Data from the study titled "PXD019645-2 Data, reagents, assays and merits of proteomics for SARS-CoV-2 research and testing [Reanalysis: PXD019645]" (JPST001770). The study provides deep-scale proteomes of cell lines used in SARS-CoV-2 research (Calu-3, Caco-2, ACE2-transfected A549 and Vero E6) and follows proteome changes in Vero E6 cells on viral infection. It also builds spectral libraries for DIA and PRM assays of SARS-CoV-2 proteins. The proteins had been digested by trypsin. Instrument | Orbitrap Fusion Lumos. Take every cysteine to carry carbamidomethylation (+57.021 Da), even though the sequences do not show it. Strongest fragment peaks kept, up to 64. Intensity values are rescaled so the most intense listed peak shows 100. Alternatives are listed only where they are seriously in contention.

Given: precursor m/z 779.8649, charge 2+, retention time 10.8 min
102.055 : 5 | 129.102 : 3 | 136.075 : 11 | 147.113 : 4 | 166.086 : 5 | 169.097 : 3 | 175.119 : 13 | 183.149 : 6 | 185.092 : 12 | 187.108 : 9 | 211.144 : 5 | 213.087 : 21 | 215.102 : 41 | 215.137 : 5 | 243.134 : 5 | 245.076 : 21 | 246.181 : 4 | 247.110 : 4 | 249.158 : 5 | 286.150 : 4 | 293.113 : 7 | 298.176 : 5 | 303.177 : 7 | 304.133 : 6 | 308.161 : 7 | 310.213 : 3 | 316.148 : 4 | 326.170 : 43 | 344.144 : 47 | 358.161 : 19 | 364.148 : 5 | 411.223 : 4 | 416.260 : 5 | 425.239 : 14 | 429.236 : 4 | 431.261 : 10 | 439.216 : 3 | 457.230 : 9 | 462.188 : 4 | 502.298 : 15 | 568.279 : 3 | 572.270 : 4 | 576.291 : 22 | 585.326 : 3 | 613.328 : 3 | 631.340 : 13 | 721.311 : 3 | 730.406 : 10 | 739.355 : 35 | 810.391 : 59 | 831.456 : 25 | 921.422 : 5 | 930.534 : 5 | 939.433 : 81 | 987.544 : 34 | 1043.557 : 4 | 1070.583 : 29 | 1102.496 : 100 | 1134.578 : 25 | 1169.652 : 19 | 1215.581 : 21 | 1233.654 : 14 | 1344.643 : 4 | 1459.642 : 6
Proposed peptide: VDELYEAYCIQR
Match confidence: 0.99
Modified residues: only the fixed ones; Elemental formula: C68H103N17O23S; Explained intensity: 59%; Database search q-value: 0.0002; Observed mass: 1557.715 Da; Order taken from the database: none
Annotation:
- 175.119: y1
- 303.177: y2
- 416.260: y3
- 576.291: y4
- 739.355: y5
- 810.391: y6
- 939.433: y7
- 1102.496: y8
- 1215.581: y9
- 1459.642: y11
- 215.102: b2
- 344.144: b3
- 457.230: b4
- 286.150: y2-NH3
- 921.422: y7-H2O
- 439.216: b4-H2O
- 187.108: a2
- 316.148: a3
- 429.236: a4
- 215.137: EL-CO internal
- 243.134: EL internal
- 245.076: DE internal
- 293.113: YE internal
- 358.161: DEL internal
- 364.148: YEA internal
- 102.055: imm E
- 136.075: imm Y